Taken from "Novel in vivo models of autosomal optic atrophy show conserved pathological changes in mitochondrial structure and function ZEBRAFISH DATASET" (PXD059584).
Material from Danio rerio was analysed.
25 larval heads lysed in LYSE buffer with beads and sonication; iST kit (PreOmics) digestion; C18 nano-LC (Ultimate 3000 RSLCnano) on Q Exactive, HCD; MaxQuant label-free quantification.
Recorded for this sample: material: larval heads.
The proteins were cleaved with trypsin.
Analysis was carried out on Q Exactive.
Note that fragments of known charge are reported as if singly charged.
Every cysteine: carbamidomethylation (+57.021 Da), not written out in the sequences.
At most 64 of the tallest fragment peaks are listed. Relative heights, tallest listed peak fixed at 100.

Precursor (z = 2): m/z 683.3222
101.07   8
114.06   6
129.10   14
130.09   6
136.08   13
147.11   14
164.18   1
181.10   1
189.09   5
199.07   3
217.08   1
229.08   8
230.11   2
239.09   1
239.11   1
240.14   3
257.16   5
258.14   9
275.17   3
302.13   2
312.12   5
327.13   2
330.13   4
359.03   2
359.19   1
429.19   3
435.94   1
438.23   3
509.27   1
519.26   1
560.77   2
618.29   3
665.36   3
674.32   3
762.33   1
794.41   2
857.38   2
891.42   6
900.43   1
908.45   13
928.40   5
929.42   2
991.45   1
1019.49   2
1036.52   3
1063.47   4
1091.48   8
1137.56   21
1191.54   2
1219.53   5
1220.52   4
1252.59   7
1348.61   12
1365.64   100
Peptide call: [Acetyl]-ADTQNERAYQK (confidence 0.99)
Theoretical neutral mass: 1364.6321 Da
Error: -1.6 ppm
Matched intensity: 89%
Cleavages seen: 10 of 10
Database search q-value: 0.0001
Species: Danio rerio
Order not shown by the fragments: none
Ion assignments: prec 1365.64 | y_9 1137.56 | y_1-H2O 129.10 | y_1 147.11 | y_7 908.45 | Y immonium 136.08 | y_2-NH3 258.14 | b_9 1091.48 | b_2 229.08 | Q immonium 101.07 | y_10 1252.59 | b_1 114.06 | y_1-NH3 130.09 | y_7-NH3 891.42 | b_10 1219.53 | b_3-H2O 312.12 | y_2-H2O 257.16 | b_8 928.40 | int DT-CO 189.09 | a_9 1063.47 | b_3 330.13 | y_2 275.17 | y_8 1036.52 | y_10-NH3 2+ 618.29 | b_7 2+ 429.19 | y_5 665.36 | int DT-H2O 199.07 | prec-H2O 2+ 674.32 | y_3 438.23 | y_8-NH3 1019.49 | y_9-NH3 2+ 560.77 | b_7 857.38 | y_6 794.41 | a_3 302.13 | int TQ 230.11 | a_10 1191.54 | int DT 217.08 | y_4 509.27